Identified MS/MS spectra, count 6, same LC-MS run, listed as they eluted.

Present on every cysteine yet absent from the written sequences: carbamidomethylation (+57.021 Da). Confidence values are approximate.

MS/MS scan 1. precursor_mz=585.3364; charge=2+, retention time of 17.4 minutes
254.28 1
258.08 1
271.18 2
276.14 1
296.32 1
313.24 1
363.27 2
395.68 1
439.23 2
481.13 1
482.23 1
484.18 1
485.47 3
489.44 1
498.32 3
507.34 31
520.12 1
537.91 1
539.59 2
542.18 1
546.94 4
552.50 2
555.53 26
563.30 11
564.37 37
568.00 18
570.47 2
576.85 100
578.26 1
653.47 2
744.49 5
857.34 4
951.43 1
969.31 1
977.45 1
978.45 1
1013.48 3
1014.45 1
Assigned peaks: y6 744.49, y7 857.34, y8 1013.48, y8^2 507.34, y8+i 1014.45
Call: RRLPFHSTR
Conf.: 99%
Lower-ranked matches: none
Elemental formula: C51H84N20O12
Explained intensity: 16%
From protein: Zinc chaperone YciC (yciC, P94400)
Residues: 266-274

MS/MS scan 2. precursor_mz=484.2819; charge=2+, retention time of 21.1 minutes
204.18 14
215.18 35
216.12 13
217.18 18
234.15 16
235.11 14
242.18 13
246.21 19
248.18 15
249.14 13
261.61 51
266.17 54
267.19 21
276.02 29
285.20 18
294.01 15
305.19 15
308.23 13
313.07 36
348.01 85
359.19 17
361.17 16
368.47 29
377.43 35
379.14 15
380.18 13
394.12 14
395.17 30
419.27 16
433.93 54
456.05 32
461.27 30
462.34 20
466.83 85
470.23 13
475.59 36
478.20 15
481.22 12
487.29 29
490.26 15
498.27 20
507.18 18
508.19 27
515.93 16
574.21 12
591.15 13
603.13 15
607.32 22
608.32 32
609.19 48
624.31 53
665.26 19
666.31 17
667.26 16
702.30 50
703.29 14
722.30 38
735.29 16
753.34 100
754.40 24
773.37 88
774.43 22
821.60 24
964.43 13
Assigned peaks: y2 246.21, y3 359.19, y4 487.29, y5 624.31, y6 753.34, y6^2 377.43, y7^2 433.93, b2 215.18, b4 481.22, b5 609.19, b6 722.30, y4-17 470.23, y5-17 607.32, b5-18 591.15, prec-18^2 475.59, y6+i 754.40
Call: TLEHQLVK
Conf.: 99%
Lower-ranked matches: none
Elemental formula: C43H74N12O13
Explained intensity: 31%
From protein: Methylthioribulose-1-phosphate dehydratase (mtnB, O31668)
Residues: 202-209

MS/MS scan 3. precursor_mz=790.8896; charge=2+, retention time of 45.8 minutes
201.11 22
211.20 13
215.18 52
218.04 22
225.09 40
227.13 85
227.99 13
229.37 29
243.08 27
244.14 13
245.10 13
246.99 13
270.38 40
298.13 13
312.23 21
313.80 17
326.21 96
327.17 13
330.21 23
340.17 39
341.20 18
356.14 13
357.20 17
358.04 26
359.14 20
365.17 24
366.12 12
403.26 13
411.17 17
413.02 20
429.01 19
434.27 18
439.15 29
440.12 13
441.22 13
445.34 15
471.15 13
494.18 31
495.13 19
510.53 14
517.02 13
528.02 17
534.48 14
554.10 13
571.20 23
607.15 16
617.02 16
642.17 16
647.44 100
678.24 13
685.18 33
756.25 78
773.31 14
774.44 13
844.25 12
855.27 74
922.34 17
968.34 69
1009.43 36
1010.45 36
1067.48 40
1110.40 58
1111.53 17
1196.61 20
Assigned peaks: y2 218.04, y3 365.17, y4 494.18, y5 607.15, y6 678.24, y8 922.34, y9 1009.43, y10 1110.40, b2 243.08, b3 358.04, b4 471.15, b2-18 225.09, b3-18 340.17, b7-18 756.25, a2 215.18, y10+i 1111.53
Call: ELDLTSDEAIEFAK
Conf.: 99%
Lower-ranked matches: none
Elemental formula: C69H109N15O27
Explained intensity: 29%
From protein: Stage V sporulation protein R (spoVR, P37875)
Residues: 272-285

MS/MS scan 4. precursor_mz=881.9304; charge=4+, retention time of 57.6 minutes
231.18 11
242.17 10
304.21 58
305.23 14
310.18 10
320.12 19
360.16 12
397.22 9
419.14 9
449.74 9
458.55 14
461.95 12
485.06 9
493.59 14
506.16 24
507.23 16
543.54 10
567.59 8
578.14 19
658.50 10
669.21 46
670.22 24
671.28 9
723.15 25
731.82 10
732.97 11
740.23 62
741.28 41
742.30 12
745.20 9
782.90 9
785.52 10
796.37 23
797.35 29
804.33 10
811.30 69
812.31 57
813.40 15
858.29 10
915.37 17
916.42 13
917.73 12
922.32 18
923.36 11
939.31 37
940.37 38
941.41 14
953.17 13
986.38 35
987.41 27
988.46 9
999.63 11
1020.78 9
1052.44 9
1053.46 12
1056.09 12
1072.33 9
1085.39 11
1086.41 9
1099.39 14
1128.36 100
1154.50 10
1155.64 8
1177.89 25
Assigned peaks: y2 310.18, y3 397.22, y6 804.33, y18^2 1099.39, b7 745.20, b8 858.29, b9 915.37, b10 986.38, b11 1085.39, b11^2 543.54, y9-18 1053.46, b12-18 1154.50, b10+i 987.41, b11+i 1086.41, b12-18+i 1155.64
Call: NGYHGDTIGAVSVGSIELFHHVYGPLMFESYK
Conf.: 90%
Lower-ranked matches: none
Elemental formula: C162H234N40O47S
Explained intensity: 16%
From protein: L-Lysine--8-amino-7-oxononanoate transaminase (bioK, P53555)
Residues: 144-175

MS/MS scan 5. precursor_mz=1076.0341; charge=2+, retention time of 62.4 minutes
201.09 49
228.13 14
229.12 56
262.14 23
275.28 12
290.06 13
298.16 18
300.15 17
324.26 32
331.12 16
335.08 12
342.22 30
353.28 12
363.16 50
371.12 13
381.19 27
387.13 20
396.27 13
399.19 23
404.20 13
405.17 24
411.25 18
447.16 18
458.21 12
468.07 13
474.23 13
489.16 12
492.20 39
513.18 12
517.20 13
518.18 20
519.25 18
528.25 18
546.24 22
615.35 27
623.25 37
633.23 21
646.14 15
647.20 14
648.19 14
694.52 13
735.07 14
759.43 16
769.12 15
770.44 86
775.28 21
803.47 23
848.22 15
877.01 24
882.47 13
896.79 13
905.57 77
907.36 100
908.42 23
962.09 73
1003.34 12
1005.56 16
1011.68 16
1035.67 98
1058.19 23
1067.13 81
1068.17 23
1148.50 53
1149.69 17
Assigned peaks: y2 262.14, y3 363.16, y4 492.20, y5 623.25, y6 770.44, y7 907.36, y9 1148.50, y13^2 803.47, y14^2 877.01, y15^2 905.57, y16^2 962.09, y17^2 1011.68, b2 229.12, b3 342.22, b4 399.19, b5 546.24, b6 633.23, y4-18 474.23, b4-18 381.19, b5-18 528.25, b6-18 615.35, a2 201.09, a4 371.12, a5 518.18, prec-18^2 1067.13, y7+i 908.42, y9+i 1149.69
Call: EVLGFSLQELQHFMETSR
Conf.: 99%
Lower-ranked matches: none
Elemental formula: C95H147N25O30S
Explained intensity: 61%
From protein: HTH-type transcriptional regulator YfmP (yfmP, O06474)
Residues: 58-75

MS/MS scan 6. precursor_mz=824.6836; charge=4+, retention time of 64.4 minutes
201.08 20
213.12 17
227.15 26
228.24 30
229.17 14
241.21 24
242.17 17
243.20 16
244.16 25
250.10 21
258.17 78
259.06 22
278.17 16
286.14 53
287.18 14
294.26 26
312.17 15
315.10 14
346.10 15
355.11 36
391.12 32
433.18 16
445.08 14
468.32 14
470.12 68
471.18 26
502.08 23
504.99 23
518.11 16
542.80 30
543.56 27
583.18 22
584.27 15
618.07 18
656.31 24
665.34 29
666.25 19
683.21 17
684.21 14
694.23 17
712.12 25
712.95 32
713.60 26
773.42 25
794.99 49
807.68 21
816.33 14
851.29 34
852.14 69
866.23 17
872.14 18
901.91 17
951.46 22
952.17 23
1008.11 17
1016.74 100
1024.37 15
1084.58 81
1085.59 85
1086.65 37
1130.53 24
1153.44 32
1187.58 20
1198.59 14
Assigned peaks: y2 294.26, y6 773.42, y9 1084.58, y9^2 542.80, y12^2 712.95, y14^2 851.29, y16^2 951.46, y19^2 1130.53, b2 286.14, b3 433.18, b5 683.21, b5-18 665.34, a2 258.17
Call: WVFSYPEQDIETVNYLNIPVDRPILFK
Conf.: 90%
Lower-ranked matches: none
Elemental formula: C157H231N35O43
Explained intensity: 26%
From protein: Quinol oxidase subunit 2 (qoxA, P34957)
Residues: 142-168

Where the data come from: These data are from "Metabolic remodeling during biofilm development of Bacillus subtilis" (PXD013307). Organism(s): Bacillus subtilis subsp. subtilis NCIB 3610 = ATCC 6051 = DSM 10. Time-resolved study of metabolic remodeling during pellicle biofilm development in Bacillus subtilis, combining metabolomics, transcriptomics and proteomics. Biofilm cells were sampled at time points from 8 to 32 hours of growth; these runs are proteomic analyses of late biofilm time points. Recorded for this sample: strain: NCIB 3610; material: pellicle biofilm cells; time: 32 h. Peptides were generated by digestion with trypsin. The fragmentation method was HCD. Fragments were measured at unit resolution, so match them within 0.5 m/z.